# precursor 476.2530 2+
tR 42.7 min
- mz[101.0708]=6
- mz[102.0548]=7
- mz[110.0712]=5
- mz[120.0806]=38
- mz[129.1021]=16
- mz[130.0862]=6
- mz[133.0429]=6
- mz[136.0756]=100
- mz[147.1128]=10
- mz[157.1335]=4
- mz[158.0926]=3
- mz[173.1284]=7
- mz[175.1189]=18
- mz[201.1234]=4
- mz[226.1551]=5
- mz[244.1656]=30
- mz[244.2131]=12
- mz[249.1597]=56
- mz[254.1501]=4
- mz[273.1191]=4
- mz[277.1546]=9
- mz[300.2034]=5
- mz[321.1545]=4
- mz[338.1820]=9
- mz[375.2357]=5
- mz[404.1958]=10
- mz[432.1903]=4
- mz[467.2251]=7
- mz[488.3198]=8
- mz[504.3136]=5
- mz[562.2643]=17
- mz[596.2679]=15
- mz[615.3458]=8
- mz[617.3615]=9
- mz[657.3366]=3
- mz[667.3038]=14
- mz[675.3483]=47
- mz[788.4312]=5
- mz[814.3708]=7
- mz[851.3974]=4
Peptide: YILSAC(cam)PK
ID confidence: secure, 99%
Formula: C43H70N10O12S; Theoretical neutral mass: 950.4895 Da; Precursor mass error: +2.0 ppm; Explained intensity: 64%; Backbone bonds with an ion: 6 of 7; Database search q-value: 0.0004; Neutral mass: 950.491 Da; Order taken from the database: S4-A5
Ions assigned:
y1-H2O+	129.10
y1-NH3+	130.09
immonium C(cam)	133.04
immonium Y	136.08
y1+	147.11
int LS-CO	173.13
int LS	201.12
y2-H2O+	226.16
y2+	244.17
a2+	249.16
b2+	277.15
y6++	338.18
y3+	404.20
int LSAC(cam)	432.19
y5+	562.26
y6-H2O+	657.34
y6+	675.35
y7+	788.43
Likely interfering peptide: KAISSQFAEEYR [z=3] - y1+ 175.12, y3+ 467.23, y4+ 596.27, b6+ 615.35, y5+ 667.30, y6+ 814.37

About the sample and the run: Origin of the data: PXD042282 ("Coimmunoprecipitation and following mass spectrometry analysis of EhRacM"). Source species: Entamoeba histolytica HM-1:IMSS. The sample: strain: HM-1:IMSS; material: trophozoites; genotype: HA-EhRacM overexpression; treatment: DSP crosslinking; medium: BIS medium; extract: anti-HA co-immunoprecipitation eluate. The protease used was trypsin. Mass spectrometer used: Orbitrap Fusion Lumos.